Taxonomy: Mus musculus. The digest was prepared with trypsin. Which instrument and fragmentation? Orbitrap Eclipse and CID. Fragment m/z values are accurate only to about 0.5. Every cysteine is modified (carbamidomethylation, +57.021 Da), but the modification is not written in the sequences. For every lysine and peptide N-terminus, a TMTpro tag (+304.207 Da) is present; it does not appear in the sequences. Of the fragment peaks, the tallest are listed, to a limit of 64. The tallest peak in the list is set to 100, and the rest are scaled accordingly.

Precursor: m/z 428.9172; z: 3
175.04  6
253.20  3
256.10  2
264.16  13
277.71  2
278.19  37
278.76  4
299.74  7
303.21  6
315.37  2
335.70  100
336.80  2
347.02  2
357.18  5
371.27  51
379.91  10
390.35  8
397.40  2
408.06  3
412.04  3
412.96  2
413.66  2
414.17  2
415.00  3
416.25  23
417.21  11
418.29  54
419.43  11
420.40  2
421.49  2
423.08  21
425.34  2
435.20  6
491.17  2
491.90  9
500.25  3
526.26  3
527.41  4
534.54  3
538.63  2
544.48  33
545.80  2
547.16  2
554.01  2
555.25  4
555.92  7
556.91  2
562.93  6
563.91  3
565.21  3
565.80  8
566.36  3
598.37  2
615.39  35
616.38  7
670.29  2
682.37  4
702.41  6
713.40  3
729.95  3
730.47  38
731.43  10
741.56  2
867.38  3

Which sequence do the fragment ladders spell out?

Since the precursor at m/z 428.9172 has charge 3+, its neutral mass is 1283.730 Da.

Reading the y ions from the C-terminus, with water plus a proton (19.018) as the start:
y2 303.21: +284.19 = a gap that may be F + H, or H + M(+15.99), or Q + R (this step gives no order)
y3 416.25: +113.04 = L/I
y4 544.48: +128.23 = Q
y5 615.39: +70.91 = A
y6 730.47: +115.08 = D
y7 867.38: +136.91 = H
Delta mass, final y ion to intact peptide (MH+): 417.36 = L/I with the terminal +304.21

These singly charged ions give only part of the sequence: LHDAQL(284.19 Da). Mass does not tell L from I, so L stands for either.

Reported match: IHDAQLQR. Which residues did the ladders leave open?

Gap 284.19 -> QR (284.160)
Its calculated mass is 1283.727 Da, and the precursor gives 1283.730.

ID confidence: 0.99
Peaks accounted for: y4-17^2 or y4-18^2 (264.16) | b2^2 (278.19) | y2 (303.21) | b3^2 (335.70) | b4^2 (371.27) | a1 (390.35) | y3 (416.25) | b1 (418.29) | b1+i (419.43) | precursor-18^3 (423.08) | b6^2 (491.90) | y4 (544.48) | b7^2 (555.92) | y5 (615.39) | y5+i (616.38) | y6 (730.47) | y6+i (731.43) | y7 (867.38)